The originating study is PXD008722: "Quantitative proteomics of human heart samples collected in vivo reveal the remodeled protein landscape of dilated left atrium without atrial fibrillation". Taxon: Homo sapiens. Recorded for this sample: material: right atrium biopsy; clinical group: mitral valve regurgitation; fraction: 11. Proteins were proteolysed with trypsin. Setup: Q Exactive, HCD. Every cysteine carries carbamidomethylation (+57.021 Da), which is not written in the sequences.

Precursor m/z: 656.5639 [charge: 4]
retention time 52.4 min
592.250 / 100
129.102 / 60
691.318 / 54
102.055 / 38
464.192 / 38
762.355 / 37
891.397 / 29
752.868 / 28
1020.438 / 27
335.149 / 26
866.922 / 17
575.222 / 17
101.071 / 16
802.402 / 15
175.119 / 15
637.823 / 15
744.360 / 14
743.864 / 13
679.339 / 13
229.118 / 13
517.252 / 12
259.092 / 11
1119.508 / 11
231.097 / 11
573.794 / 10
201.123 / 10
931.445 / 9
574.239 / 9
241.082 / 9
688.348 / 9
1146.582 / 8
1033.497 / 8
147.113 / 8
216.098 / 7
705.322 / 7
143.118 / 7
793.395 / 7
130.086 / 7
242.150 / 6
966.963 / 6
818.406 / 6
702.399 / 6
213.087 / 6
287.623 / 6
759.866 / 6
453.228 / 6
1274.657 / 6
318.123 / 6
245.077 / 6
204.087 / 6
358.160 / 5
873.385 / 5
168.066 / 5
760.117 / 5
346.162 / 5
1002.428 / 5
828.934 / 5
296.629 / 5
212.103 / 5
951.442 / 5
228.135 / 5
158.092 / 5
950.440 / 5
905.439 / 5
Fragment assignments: 175.119 y1, 335.149 y2, 464.192 y3, 592.250 y4, 296.629 y4 2+, 691.318 y5, 346.162 y5 2+, 762.355 y6, 891.397 y7, 1020.438 y8, 1119.508 y9, 129.102 b2 2+, 705.322 b6, 818.406 b7, 905.439 b8, 1033.497 b9, 517.252 b9 2+, 1146.582 b10, 573.794 b10 2+, 637.823 b11 2+, 688.348 b12 2+, 752.868 b13 2+, 802.402 b14 2+, 866.922 b15 2+, 931.445 b16 2+, 966.963 b17 2+, 158.092 y1-NH3, 318.123 y2-NH3, 574.239 y4-H2O, 575.222 y4-NH3, 287.623 y4-H2O 2+, 873.385 y7-H2O, 1002.428 y8-H2O, 951.442 y16-NH3 2+, 679.339 b12-H2O 2+, 743.864 b13-H2O 2+, 793.395 b14-H2O 2+, 201.123 internal LS, 213.087 internal TE-H2O, 216.098 internal SQ, 228.135 internal VQ, 229.118 internal DL, 231.097 internal TE, 241.082 internal EE-H2O, 242.150 internal QL, 259.092 internal EE, 358.160 internal EVE, 101.071 immonium Q, 102.055 immonium E, 744.360 b13-H2O 2+ 13C
Proposed sequence: KKM(ox)DADLSQLQTEVEEAVQECR (almost certain)
Modifications: oxidation on M3
Chemical formula: C106H179N31O42S2
Matched intensity: 91%
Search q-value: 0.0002
Protein: Myosin-7 (MYH7, P12883)
Location: 1728-1749
Species: Homo sapiens
Neutral mass: 2622.226 Da